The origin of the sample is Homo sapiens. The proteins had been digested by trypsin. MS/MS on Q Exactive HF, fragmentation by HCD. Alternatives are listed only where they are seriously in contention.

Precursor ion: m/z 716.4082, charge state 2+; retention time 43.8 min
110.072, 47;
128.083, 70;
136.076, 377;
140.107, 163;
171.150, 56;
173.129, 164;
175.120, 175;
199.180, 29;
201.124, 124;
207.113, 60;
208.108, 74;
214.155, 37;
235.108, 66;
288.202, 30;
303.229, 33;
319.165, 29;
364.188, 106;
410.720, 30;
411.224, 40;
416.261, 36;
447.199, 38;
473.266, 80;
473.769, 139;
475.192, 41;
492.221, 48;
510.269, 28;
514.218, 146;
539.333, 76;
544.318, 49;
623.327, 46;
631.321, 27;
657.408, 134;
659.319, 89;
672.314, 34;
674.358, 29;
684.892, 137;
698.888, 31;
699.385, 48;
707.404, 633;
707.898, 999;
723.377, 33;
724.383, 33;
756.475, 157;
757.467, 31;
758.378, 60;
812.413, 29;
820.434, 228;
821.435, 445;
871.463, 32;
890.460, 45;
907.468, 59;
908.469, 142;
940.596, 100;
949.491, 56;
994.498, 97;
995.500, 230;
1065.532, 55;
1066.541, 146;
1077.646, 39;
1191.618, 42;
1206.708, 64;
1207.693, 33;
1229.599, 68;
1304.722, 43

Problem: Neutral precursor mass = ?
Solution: Taking the proton mass 1.00728 off the m/z and then multiplying by 2 gives 1430.802 Da.

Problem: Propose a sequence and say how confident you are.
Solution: QPEHK(+56.03)VLQQLR, 90%

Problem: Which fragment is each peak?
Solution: 707.898 is p-NH3++, 707.404 is p-H2O++, 175.120 is y1, 756.475 is y6, 657.408 is y5, 940.596 is y7, 659.319 is b5-NH3, 539.333 is y8++, 208.108 is b2-H2O, 1206.708 is y9, 758.378 is b6-NH3, 544.318 is y4, 492.221 is b4, 110.072 is imm H, 475.192 is b4-NH3, 1077.646 is y8, 416.261 is y3, 871.463 is b7-NH3, 288.202 is y2

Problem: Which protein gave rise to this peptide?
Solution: Gasdermin-D (GSDMD, P57764), residues 141 to 151.

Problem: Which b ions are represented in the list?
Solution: b4.